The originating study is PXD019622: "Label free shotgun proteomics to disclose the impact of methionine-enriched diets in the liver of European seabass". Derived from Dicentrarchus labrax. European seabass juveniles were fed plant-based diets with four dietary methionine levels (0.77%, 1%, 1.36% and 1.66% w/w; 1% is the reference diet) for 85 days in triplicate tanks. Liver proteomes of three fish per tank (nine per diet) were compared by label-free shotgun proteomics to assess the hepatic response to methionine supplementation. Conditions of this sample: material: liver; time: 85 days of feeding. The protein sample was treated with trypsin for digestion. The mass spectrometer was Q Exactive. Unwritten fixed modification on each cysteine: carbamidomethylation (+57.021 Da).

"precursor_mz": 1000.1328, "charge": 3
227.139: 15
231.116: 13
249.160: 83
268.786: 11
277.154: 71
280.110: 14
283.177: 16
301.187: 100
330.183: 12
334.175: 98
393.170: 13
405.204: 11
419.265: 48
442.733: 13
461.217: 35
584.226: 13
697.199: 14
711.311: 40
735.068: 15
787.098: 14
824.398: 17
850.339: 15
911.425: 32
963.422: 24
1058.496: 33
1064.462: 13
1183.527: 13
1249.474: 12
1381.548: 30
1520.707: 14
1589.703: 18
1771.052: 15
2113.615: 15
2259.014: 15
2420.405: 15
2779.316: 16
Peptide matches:
  YLGIPGDKEYCITSDDLFSLSYCPGK (90%)
Monoisotopic mass: 2997.3776 Da; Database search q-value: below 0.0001; Precursor neutral mass: 2997.377 Da
Peaks accounted for: y3 +PGK = 301.187, y4 +C = 461.217, y6 +SY = 711.311, y7 +L = 824.398, y8 +S = 911.425, y9 +F = 1058.496, y14 = 1589.703, b2 +YL = 277.154, b3 +G = 334.175, y3-H2O = 283.177, a2 = 249.160